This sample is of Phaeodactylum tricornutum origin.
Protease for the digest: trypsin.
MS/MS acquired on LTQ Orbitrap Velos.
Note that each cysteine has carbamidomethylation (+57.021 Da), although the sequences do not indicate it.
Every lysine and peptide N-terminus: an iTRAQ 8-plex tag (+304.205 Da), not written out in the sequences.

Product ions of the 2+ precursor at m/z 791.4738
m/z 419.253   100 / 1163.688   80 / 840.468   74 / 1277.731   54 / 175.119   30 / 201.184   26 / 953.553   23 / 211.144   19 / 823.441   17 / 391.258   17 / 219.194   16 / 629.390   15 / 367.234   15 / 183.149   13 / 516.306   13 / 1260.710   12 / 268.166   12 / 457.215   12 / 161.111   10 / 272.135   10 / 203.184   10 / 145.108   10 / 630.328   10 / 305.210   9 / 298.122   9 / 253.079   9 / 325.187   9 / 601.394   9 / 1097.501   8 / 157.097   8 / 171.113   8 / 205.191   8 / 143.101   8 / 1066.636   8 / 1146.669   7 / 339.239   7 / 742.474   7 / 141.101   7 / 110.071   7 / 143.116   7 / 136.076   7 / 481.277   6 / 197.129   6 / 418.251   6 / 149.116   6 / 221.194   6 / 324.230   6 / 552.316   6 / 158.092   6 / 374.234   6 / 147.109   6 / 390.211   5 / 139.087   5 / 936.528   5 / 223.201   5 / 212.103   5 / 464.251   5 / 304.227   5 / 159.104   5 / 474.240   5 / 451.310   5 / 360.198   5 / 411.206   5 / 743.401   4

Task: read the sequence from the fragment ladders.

For the precursor at m/z 791.4738 in charge state 2+, the neutral mass is 1580.933 Da.

y-ion series, C-terminus onward, starting at 19.018 (water plus a proton):
y1 175.119: +156.101 = R
y3 360.198: +185.079 = a mass that would fit A + N, or G + Q
y4 474.240: +114.042 = N
y? 630.328: +156.088 = a mass that would fit R, or G + V
y? 743.401: +113.073 = L/I
y? 840.468: +97.067 = P
y? 953.553: +113.085 = L/I
y? 1066.636: +113.083 = L/I
y? 1163.688: +97.052 = P
From: last y ion; to: whole peptide (MH+); difference: 418.25 = N with the terminal +304.21

Starting from a proton (1.007), the b series reads from the N-terminus:
b1 419.253: +418.246 = N with the terminal +304.21
b2 516.306: +97.053 = P
b3 629.390: +113.084 = L/I
b4 742.474: +113.084 = L/I

Combined: NPLLPL[gap 156.088]N[gap 185.079]R. These steps give only the mass of each gap. Leu and Ile weigh the same, so both are written L.

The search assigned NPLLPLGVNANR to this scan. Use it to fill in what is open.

156.088 = GV (calculated 156.090)
185.079 = AN (calculated 185.080)
The whole peptide comes to 1580.931 Da, against 1580.933 measured.

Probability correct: 0.99
Marked peaks: 143.12 -> int LG-CO, 157.10 -> int GV, 158.09 -> y1-NH3+, 171.11 -> int LG, 175.12 -> y1+, 183.15 -> int PL-CO, 211.14 -> int PL, 268.17 -> int PLG, 272.14 -> y2-NH3+, 305.21 -> intact tag, 324.23 -> int PLL, 360.20 -> y3+, 367.23 -> int PLGV, 391.26 -> a1+, 419.25 -> b1+, 457.22 -> y4-NH3+, 474.24 -> y4+, 481.28 -> int PLGVN, 516.31 -> b2+, 552.32 -> int PLGVNA, 601.39 -> a3+, 629.39 -> b3+, 630.33 -> y6+, 742.47 -> b4+, 743.40 -> y7+, 823.44 -> y8-NH3+, 840.47 -> y8+, 936.53 -> y9-NH3+, 953.55 -> y9+, 1066.64 -> y10+, 1146.67 -> y11-NH3+, 1163.69 -> y11+